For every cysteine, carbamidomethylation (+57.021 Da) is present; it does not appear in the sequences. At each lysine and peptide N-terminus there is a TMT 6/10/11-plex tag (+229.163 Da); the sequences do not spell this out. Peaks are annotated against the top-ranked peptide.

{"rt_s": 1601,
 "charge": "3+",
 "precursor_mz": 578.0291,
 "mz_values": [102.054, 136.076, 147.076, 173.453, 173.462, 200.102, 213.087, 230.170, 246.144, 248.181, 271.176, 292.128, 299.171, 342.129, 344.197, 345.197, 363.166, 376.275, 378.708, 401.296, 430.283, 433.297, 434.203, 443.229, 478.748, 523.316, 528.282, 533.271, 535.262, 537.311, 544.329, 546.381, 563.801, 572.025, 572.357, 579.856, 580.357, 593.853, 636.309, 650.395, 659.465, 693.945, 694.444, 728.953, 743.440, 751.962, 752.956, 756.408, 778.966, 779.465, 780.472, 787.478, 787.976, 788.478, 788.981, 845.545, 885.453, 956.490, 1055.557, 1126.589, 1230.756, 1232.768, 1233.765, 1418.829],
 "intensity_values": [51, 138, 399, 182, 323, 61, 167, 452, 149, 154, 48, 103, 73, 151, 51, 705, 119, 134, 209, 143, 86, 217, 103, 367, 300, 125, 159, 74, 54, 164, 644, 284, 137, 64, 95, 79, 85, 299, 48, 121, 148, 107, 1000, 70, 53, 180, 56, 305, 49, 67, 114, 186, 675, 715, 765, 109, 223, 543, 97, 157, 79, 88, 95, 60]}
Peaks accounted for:
  376.275 y1+
  433.297 y2+
  546.381 y3+
  659.465 y4+
  845.545 y5+
  694.444 y8++
  345.197 b1+
  537.311 b5++
  593.853 b6++
  650.395 b7++
  572.025 precursor-H2O+++
  572.357 precursor-NH3+++
  230.170 cleaved tag
First choice: N[Deamidated]GKQWLLGK
Match confidence: almost certain
Lower-ranked matches: n/a
Mods: deamidation on N1; Theoretical neutral mass: 1731.0652 Da; Precursor error: +0.2 ppm; Intensity explained: 29%; Bond coverage: 6 of 8; Order taken from the database: G2-Q4

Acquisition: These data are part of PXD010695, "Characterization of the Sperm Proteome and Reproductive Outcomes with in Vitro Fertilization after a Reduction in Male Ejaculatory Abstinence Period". Species of origin: Homo sapiens. Sample details: material: sperm from semen; clinical group: normal. Digest: trypsin. Fragmentation: HCD; instrument: Orbitrap Fusion.